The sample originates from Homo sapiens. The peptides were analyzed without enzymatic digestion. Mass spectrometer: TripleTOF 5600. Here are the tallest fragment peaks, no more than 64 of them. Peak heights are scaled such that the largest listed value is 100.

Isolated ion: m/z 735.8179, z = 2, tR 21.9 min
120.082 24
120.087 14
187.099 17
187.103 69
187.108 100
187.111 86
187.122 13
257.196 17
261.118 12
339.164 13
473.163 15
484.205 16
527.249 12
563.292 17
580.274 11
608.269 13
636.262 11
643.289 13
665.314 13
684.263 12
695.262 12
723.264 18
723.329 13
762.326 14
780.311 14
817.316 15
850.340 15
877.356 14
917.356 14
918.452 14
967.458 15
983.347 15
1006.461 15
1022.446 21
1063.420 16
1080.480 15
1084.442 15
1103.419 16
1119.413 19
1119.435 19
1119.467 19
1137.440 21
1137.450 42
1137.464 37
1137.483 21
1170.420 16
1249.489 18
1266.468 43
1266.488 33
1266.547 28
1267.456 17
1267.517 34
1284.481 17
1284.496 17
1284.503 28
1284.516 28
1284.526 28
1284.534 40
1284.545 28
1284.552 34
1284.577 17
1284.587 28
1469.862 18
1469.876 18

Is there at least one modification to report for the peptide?
Nope.

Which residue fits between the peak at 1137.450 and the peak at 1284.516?
That is a gap of 147.066, so it matches phenylalanine (F) (residue mass 147.068).

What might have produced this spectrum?
GPPSYYDNQDFPA
Confidence: very high, 99%

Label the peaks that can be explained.
120.08 imm. F, 187.11 y2, 339.16 b4, 473.16 internal DNQD, 484.21 b5-H2O, 608.27 internal PPSYY, 665.31 b6, 762.33 b7-H2O, 780.31 b7, 877.36 b8-NH3, 1022.45 b9, 1119.44 b10-H2O, 1137.45 b10, 1266.49 b11-H2O, 1267.52 b11-NH3, 1284.52 b11

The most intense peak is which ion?
What appears at m/z 187.108 is y2, namely the last 2 residues (PA), charge 1+.

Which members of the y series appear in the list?
y2.

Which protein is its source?
Protein lifeguard 1 (GRINA, Q7Z429), residues 137 to 149.

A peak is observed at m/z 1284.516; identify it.
Peak at m/z 1284.516, assigned b11: the first 11 residues (GPPSYYDNQDF), charge 1+.